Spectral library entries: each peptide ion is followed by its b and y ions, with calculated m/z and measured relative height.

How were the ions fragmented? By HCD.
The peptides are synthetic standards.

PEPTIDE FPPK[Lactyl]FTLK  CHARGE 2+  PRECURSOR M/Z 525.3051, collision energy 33
147.113	11	y1
245.128	12	b2
260.197	3	y2
342.181	1	b3
361.245	3	y3
403.245	14	y6++
451.771	73	y7++
508.313	10	y4
542.297	3	b4
689.366	1	b5
708.429	6	y5
790.413	1	b6
805.482	100	y6
902.535	12	y7

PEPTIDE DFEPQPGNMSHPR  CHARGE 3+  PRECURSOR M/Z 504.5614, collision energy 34
175.119	56	y1
205.119	6	y3++
248.635	4	y4++
263.103	10	b2
272.172	100	y2
371.177	9	y6++
409.231	25	y3
448.214	15	y8++
496.263	69	y4
627.303	2	y5
741.346	2	y6
798.368	7	y7
895.420	46	y8

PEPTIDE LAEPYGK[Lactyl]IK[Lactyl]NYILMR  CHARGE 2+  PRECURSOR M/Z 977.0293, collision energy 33
175.119	30	y1
185.128	41	b2
306.159	21	y2
314.171	9	b3
411.224	4	b4
419.243	37	y3
532.328	17	y4
574.287	2	b5
661.879	3	y9++
690.389	2	y10++
695.391	18	y5
771.921	5	y11++
809.434	48	y6
820.447	28	y12++
944.509	2	b8
1009.550	100	y7
1122.634	88	y8
1322.750	24	y9
1379.771	88	y10
1542.835	26	y11
1639.888	41	y12
1768.930	3	y13
1839.967	1	y14

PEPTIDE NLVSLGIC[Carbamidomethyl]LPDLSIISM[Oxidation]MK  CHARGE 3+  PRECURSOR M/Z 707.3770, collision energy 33
147.113	50	y1
228.134	100	b2
327.203	40	b3
413.214	10	y7++
414.235	18	b4
853.948	8	y15++
897.464	11	y16++